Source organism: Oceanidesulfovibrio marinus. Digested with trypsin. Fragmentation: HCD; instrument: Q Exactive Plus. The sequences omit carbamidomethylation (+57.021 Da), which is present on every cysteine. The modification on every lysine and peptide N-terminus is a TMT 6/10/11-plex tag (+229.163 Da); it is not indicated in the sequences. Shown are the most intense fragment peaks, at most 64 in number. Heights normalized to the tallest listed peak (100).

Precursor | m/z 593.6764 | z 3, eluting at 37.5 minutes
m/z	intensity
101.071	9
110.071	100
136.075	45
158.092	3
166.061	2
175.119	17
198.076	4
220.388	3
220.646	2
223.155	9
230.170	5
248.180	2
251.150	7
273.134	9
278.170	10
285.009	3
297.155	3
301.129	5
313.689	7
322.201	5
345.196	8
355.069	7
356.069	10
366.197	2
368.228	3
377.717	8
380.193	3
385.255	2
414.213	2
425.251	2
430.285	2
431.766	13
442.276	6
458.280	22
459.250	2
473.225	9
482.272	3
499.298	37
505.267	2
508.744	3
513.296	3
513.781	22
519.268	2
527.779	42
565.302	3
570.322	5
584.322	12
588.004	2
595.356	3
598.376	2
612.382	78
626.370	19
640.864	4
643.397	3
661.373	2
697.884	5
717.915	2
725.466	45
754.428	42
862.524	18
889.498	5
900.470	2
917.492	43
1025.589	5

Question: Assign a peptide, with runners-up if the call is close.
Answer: DLPAQYHIIGGPLR, probability 99%

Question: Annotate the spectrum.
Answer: 175.119 (y1) | 385.255 (y3) | 442.276 (y4) | 499.298 (y5) | 612.382 (y6) | 725.466 (y7) | 862.524 (y8) | 431.766 (y8++) | 1025.589 (y9) | 513.296 (y9++) | 661.373 (y12++) | 717.915 (y13++) | 345.196 (b1) | 458.280 (b2) | 626.370 (b4) | 754.428 (b5) | 917.492 (b6) | 527.779 (b7++) | 584.322 (b8++) | 640.864 (b9++) | 697.884 (b11++) | 158.092 (y1-NH3) | 368.228 (y3-NH3) | 425.251 (y4-NH3) | 482.272 (y5-NH3) | 595.356 (y6-NH3) | 900.470 (b6-NH3) | 519.268 (b7-NH3++) | 430.285 (a2) | 598.376 (a4) | 889.498 (a6) | 588.004 (parent-NH3+++) | 223.155 (int(HI-CO)) | 251.150 (int(HI)) | 273.134 (int(YH-CO)) | 297.155 (int(PAQ)) | 301.129 (int(YH)) | 414.213 (int(YHI)) | 101.071 (immonium Q) | 110.071 (immonium H) | 136.075 (immonium Y) | 230.170 (intact tag)

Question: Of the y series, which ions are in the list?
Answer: y1, y3, y4, y5, y6, y7, y8, y9, y12 and y13.

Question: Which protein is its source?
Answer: Leucine-binding protein domain-containing protein (DQK91_20595, A0A6P1ZBK3), residues 339 to 352.